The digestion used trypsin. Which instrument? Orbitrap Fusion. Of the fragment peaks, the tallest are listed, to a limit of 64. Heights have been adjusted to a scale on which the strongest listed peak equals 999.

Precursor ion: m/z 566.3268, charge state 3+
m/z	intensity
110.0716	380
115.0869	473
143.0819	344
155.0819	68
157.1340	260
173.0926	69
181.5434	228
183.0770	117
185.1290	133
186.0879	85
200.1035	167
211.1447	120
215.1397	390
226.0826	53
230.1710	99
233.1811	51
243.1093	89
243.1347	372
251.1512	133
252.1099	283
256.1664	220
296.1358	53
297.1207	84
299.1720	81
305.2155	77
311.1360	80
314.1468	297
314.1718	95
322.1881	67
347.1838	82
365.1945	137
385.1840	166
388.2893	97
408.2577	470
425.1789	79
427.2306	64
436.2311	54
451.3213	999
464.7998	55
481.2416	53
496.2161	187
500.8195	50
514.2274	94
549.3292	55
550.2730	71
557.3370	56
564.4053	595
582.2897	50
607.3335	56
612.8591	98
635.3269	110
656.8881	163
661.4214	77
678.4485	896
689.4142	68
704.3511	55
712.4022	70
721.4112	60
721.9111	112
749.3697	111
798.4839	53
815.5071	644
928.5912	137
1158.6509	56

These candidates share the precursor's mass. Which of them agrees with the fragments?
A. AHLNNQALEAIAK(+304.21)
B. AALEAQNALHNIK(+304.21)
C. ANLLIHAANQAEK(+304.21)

Option B. b and y ions matched in the spectrum: 5 for A, 12 for B and 3 for C.

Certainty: almost certain, 99%
Fragment assignments: [(110.0716, "immonium H"), (115.0869, "a2"), (143.0819, "b2"), (157.1340, "internal-AL-CO"), (185.1290, "internal-AL"), (186.0879, "internal-NA"), (200.1035, "internal-AQ"), (215.1397, "internal-LE-CO"), (243.1093, "internal-QN"), (243.1347, "internal-LE"), (251.1512, "internal-LH"), (252.1099, "internal-HN"), (256.1664, "b3"), (299.1720, "internal-NAL"), (305.2155, "cleaved tag"), (314.1468, "internal-AQN"), (314.1718, "internal-ALE"), (322.1881, "internal-ALH"), (365.1945, "internal-LHN"), (385.1840, "internal-AQNA"), (408.2577, "y4++"), (427.2306, "internal-QNAL"), (436.2311, "internal-NALH"), (451.3213, "y1"), (464.7998, "y5++"), (557.3370, "y7++"), (564.4053, "y2"), (612.8591, "y8-NH3++"), (656.8881, "y9++"), (661.4214, "y3-NH3"), (678.4485, "y3"), (712.4022, "y10-H2O++"), (721.4112, "y10++"), (798.4839, "y4-NH3"), (815.5071, "y4"), (928.5912, "y5")]